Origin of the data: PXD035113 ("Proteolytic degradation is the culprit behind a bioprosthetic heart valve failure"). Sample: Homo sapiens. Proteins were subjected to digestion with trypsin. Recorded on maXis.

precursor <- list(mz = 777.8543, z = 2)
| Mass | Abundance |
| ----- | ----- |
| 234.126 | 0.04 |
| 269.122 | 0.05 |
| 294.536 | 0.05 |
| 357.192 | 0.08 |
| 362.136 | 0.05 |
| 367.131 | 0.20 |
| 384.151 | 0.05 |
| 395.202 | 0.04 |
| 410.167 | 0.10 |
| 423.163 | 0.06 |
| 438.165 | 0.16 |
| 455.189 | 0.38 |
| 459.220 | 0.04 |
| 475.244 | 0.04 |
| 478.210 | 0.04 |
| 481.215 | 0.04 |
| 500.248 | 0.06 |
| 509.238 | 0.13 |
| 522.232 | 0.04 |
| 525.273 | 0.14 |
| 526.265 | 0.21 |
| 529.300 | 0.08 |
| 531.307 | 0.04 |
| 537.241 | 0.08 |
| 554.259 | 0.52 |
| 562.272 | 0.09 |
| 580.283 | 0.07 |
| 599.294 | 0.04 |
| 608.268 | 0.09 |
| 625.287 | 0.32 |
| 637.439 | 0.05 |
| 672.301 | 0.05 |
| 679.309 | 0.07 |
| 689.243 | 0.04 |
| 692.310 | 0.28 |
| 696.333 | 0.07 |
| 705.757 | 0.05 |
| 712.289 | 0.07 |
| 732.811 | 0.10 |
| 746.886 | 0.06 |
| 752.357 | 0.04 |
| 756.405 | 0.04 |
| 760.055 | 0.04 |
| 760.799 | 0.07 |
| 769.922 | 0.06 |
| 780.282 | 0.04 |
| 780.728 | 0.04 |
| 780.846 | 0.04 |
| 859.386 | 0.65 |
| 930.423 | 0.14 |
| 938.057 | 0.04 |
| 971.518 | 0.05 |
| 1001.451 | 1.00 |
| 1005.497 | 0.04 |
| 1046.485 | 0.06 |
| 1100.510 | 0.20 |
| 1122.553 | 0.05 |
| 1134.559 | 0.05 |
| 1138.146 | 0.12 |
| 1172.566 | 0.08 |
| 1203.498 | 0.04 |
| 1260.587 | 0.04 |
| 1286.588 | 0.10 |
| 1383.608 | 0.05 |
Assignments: y6 859.39, y7 930.42, y8 1001.45, y9 1100.51, y11 1286.59, y12^2 692.31, b2 269.12, b3 384.15, b4 455.19, b5 554.26, b6 625.29, b7 696.33, b3-NH3 367.13, b4-NH3 438.17, b5-NH3 537.24, b6-NH3 608.27, b7-NH3 679.31, a5 526.27
Rank 1: [Carbamidomethyl]-NPDAVAAPYC[Carbamidomethyl]YTR
ID confidence: tentative
Other candidates: none in contention